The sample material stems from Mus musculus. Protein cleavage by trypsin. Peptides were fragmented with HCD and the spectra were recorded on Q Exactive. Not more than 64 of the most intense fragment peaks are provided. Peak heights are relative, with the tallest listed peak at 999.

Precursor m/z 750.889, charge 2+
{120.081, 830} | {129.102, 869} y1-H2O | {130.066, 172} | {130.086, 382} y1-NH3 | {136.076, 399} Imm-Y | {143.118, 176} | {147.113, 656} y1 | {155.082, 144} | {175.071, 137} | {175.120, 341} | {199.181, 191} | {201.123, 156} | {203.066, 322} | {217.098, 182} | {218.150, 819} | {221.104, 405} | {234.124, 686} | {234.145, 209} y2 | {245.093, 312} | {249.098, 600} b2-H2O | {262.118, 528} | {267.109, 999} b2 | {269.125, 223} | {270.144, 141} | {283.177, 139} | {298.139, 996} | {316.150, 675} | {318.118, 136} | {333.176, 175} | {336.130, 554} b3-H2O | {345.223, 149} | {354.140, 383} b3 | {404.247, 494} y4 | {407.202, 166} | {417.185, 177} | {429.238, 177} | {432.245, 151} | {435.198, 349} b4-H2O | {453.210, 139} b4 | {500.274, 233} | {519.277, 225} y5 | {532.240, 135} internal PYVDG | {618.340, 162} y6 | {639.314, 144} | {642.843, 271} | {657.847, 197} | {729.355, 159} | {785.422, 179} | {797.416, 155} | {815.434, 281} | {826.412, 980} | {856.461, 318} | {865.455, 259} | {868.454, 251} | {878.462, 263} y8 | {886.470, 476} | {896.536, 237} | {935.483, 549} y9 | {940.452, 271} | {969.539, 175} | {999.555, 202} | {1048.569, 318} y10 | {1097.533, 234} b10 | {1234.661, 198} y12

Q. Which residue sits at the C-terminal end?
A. The residue is lysine (K).

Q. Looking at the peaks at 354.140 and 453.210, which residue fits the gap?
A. A residue mass of 99.068, that of valine (V), matches the observed gap of 99.070.

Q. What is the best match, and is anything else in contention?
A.
  EHSVLGPYVDGLSK - secure, 99%

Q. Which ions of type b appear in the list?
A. b2, b3, b4 and b10.

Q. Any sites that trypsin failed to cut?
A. It has none.

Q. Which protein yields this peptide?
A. Kinesin family member 13B (Kif13b, A0A286YCV9), residues 175 to 188.

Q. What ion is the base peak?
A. The identity of the m/z 267.109 peak is b2: the first 2 residues (EH), charge 1+.